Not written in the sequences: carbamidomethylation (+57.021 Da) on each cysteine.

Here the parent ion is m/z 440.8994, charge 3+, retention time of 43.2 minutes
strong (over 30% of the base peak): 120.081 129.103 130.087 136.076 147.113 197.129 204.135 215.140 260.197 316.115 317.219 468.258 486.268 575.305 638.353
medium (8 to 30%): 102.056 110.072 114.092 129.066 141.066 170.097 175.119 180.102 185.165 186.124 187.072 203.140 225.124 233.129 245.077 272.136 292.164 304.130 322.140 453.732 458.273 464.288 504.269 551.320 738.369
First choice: N[+0.9840]RLTPYADELK
Reliability: confident, 99%
Modifications: deamidation on N1
Theoretical neutral mass: 1319.6721 Da
Precursor error: +3.2 ppm
Explained intensity: 44%
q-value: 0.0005
Protein match: Apolipoprotein A-IV (APOA4, F6RZ27)
Measured neutral mass: 1319.676 Da
Order taken from the database: N1-R2, L3-T4, D8-E9
Matched peaks: {"imm. E": 102.056, "y1-H2O": 129.103, "y1-NH3": 130.087, "imm. Y": 136.076, "y1": 147.113, "y2": 260.197, "b2": 272.136, "b5++": 292.164, "internal-ADE": 316.115, "a4": 458.273, "b4-H2O": 468.258, "b4": 486.268, "y4": 504.269, "y5": 575.305, "y6": 738.369}

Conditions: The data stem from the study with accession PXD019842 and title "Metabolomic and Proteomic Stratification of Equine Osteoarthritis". Sample species: Equus caballus. Sample details: material: synovial fluid; extract: ProteoMiner depleted. The proteins underwent trypsin digestion. Run on Q Exactive.